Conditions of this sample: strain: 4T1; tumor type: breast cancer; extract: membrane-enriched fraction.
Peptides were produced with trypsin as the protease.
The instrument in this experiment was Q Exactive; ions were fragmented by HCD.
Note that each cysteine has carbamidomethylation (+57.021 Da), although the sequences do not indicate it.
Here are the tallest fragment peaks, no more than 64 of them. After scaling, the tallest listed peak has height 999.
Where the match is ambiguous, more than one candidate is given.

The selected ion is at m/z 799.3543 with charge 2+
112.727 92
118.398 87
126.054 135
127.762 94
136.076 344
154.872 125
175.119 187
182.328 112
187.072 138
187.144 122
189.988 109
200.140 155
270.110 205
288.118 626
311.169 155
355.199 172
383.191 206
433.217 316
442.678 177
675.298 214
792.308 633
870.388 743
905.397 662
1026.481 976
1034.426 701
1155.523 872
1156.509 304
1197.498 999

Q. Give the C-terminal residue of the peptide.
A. Arginine, i.e. R.

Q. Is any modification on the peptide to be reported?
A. Negative.

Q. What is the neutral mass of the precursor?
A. Neutral mass = 2 × (m/z − 1.00728) = 1596.694 Da.

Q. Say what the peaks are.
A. 175.119 (y1 +R), 433.217 (y4 +GNS), 792.308 (y7 +DED), 905.397 (y8 +L), 1034.426 (y9 +E), 1197.498 (y10 +Y), 187.072 (b2 +AD), 288.118 (b3 +T), 270.110 (b3-H2O), 383.191 (b4-H2O), 675.298 (b6-H2O), 136.076 (imm Y)

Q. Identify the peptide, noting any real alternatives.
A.
1. ADTLYELDEDGNSR: 99%

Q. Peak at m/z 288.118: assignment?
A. Ion: b3. m/z: 288.118. Corresponds to the first 3 residues (ADT), charge 1+.

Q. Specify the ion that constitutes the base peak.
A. m/z 1197.498 corresponds to y10, i.e. the last 10 residues (YELDEDGNSR), charge 1+.

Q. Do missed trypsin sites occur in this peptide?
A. No.

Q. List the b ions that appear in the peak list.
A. b2 and b3.